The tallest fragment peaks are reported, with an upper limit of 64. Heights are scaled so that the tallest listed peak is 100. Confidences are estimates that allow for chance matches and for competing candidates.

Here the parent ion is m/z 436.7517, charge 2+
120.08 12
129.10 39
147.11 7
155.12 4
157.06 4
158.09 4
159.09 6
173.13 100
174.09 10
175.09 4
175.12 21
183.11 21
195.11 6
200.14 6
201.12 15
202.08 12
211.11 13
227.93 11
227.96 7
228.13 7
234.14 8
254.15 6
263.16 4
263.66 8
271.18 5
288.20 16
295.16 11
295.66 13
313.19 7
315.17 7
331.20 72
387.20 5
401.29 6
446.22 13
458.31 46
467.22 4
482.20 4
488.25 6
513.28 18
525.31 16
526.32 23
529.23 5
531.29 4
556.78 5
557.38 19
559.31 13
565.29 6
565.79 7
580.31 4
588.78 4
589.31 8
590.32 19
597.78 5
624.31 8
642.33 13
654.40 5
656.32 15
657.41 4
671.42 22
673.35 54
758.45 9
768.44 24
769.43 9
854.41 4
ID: NSNVGLIR
Probability: 99%
Also possible: none
Modifications: none | Formula: C36H65N13O12 | Calculated mass: 871.4876 Da | Precursor mass error: +1.5 ppm | Share of listed intensity explained: 20% | Backbone bonds with an ion: 7 of 7 | Measured neutral mass: 871.489 Da | Residues whose order the peaks leave open: none
Fragment assignments:
y1-NH3	158.09
a2	174.09
y1	175.12
b2	202.08
y2-NH3	271.18
y2	288.20
y3	401.29
y4	458.31
y5	557.38
y6-NH3	654.40
y6	671.42
y7	758.45
Probably mixed in: SLNLDPSK (2+, m/z 437.24): y1 147.11, b2 201.12, y2 234.14, b3 315.17, y3 331.20, y4 446.22, y5 559.31, y6 673.35

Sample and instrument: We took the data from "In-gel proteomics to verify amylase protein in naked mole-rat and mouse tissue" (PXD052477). Species in the dataset: Mus musculus and Heterocephalus glaber. Tissue homogenized in RIPA, SDS-PAGE, gel bands (22-65 kDa) excised, reduced, alkylated, trypsin digested, StageTip cleanup; nanoLC C18 on Orbitrap Exploris 480 with FAIMS (-40/-60 V), DDA top 12. Sample details: extract: in-gel tryptic digest. enzyme=trypsin. MS/MS on Orbitrap Exploris 480, fragmentation by HCD.